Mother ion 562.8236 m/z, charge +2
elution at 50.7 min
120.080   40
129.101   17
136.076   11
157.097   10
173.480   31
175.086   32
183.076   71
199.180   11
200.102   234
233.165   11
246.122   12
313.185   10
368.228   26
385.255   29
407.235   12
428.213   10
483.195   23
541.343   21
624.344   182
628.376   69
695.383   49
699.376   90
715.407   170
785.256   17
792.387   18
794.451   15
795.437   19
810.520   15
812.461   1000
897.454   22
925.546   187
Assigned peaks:
| m/z | ion |
|---|---|
| 385.255 | y3 +PRL |
| 541.343 | y5 +GV |
| 628.376 | y6 +S |
| 715.407 | y7 +S |
| 812.461 | y8 +P |
| 925.546 | y9 +L |
| 200.102 | b2 +AQ |
| 313.185 | b3 +L |
| 368.228 | y3-NH3 |
| 794.451 | y8-H2O |
| 795.437 | y8-NH3 |
| 183.076 | b2-NH3 |
| 129.101 | internal GV-CO |
| 157.097 | internal GV |
| 428.213 | internal PSSGV |
Best candidate: AQLPSSGVPRL, probability 0.99
Chemical formula: C49H85N15O15; Precursor mass error: -2.1 ppm; Bond coverage: 6 of 10; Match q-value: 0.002

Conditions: The sample was prepared from Homo sapiens. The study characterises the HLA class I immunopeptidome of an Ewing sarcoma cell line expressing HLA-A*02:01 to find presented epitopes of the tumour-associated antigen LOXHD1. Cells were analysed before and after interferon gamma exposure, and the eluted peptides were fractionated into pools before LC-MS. Sample details: run type: fraction series; strain: SK-N-MC expressing HLA-A*02:01; material: cells; health: Ewing sarcoma; treatment: untreated; extract: HLA class I peptides (bb7.2 immunoprecipitation); fraction: 8. Prep note: protease digestion skipped. The mass spectrometer used for acquisition was Orbitrap Fusion.